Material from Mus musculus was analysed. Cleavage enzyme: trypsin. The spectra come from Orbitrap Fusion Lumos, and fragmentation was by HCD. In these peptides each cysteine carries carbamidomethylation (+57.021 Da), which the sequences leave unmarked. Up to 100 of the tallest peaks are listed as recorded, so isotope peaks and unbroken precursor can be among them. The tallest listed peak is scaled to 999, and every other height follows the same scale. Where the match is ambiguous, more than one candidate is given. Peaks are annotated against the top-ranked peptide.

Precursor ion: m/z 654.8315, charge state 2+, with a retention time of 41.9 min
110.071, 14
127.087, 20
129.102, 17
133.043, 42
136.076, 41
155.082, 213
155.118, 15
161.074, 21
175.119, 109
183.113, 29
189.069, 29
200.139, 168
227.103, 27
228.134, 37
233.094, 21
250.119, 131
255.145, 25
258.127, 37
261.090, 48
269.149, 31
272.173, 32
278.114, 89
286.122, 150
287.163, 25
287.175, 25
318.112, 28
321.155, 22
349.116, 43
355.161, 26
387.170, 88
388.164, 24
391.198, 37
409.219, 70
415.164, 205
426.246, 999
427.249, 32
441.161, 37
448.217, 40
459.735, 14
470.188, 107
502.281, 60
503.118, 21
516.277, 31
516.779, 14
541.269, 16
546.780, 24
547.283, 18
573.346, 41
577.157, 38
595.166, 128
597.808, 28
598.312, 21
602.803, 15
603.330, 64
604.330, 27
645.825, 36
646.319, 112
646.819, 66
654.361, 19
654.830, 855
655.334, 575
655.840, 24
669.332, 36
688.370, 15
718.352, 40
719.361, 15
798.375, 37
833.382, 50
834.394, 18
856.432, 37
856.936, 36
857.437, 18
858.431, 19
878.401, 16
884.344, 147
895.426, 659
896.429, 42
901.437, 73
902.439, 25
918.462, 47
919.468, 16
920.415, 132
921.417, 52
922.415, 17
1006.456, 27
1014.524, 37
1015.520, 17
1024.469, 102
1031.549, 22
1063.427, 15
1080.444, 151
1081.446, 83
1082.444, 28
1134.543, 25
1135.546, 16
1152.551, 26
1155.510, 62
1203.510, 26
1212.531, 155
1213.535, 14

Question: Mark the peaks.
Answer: 175.119: y1 +R; 573.346: y4 +ELR; 688.370: y5 +D; 918.462: y7 +TE; 459.735: y7++; 1031.549: y8 +I; 516.277: y8++; 597.808: y9++ +Y; 278.114: b2 +NY; 391.198: b3 +I; 1134.543: b9; 901.437: y7-NH3; 1014.524: y8-NH3; 261.090: b2-NH3; 250.119: a2; 645.825: parent-H2O++; 646.319: parent-NH3++; 654.830: parent++; 136.076: imm(Y); 516.779: y8++ M+1; 598.312: y9++ M+1; 646.819: parent-NH3++ M+1; 655.334: parent++ M+1; 655.840: parent++ M+2; 902.439: y7-NH3 M+1; 919.468: y7 M+1; 1015.520: y8-NH3 M+1; 1135.546: b9 M+1

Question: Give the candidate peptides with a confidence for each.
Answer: NYITEDELRR - 0.99
Another precursor seems to contribute: NLCSDDTPMVR (2+), giving 228.134: b2; 388.164: b3; 502.281: y4; 603.330: y5; 718.352: y6; 833.382: y7; 920.415: y8; 1080.444: y9